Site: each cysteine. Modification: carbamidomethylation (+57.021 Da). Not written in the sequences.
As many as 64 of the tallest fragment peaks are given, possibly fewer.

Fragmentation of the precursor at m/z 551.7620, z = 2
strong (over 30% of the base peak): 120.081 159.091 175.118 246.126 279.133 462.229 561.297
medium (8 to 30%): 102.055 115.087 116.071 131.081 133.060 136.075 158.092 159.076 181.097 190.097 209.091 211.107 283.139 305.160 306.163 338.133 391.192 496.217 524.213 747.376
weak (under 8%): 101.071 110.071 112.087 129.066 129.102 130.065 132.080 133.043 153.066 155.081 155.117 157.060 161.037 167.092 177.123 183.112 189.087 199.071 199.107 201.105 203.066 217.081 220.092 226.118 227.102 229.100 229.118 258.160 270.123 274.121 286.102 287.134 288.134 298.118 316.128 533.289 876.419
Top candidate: EPEWVASER
Match probability: 99%
Molecular formula: C48H71N13O17; Precursor mass error: +0.3 ppm; Matched intensity: 34%; From protein: Reticulocalbin-3 (Bma-calu-1, A0A4E9ETW3); Protein positions: 216-224; Neutral mass: 1101.509 Da
Annotation: 102.055 (a1), 112.087 (immonium R-NH3), 158.092 (y1-NH3), 159.091 (immonium W), 175.118 (y1), 199.107 (a2), 209.091 (b2-H2O), 227.102 (b2), 287.134 (y2-NH3), 338.133 (b3-H2O), 391.192 (y3), 462.229 (y4), 524.213 (b4-H2O), 561.297 (y5), 747.376 (y6), 876.419 (y7)

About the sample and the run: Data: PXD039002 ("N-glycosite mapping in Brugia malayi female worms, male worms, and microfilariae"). Material from Brugia malayi was analysed. The sample: material: microfilariae; time: microfilariae; treatment: PNGase F deglycosylation in 18O water; extract: total tryptic peptides (no enrichment). The digest was prepared with trypsin. The peptide ions were fragmented by HCD; the mass spectrometer was Q Exactive.